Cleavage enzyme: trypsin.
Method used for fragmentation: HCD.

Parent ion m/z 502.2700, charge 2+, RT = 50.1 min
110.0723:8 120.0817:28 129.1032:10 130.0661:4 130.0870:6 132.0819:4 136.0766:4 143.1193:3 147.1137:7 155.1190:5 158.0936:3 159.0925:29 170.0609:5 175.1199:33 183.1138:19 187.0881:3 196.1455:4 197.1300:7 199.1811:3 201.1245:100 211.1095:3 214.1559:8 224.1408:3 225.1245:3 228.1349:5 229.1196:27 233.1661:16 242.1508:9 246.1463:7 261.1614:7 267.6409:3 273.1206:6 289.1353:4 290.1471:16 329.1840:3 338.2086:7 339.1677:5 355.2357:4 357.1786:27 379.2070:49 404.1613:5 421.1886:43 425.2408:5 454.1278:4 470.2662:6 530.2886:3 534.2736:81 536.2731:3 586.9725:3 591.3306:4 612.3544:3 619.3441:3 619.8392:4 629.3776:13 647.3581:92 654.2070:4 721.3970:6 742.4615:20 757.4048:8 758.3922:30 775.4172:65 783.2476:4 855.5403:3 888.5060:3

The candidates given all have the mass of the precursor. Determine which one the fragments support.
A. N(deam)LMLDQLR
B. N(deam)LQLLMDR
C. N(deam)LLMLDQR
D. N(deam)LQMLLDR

Answer: B

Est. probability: 0.99
Identified fragments: y1-NH3 (158.0936); y1 (175.1199); a2 (201.1245); b2-H2O (211.1095); LQ-CO internal (214.1559); b2 (229.1196); LQ internal (242.1508); y4²⁺ (267.6409); y2-NH3 (273.1206); y2 (290.1471); a3 (329.1840); b3-H2O (339.1677); LQL internal (355.2357); b3 (357.1786); y6-H2O²⁺ (379.2070); y3-NH3 (404.1613); y3 (421.1886); b4 (470.2662); y4 (534.2736); y5 (647.3581); y6-H2O (757.4048); y6-NH3 (758.3922); y6 (775.4172); y7 (888.5060)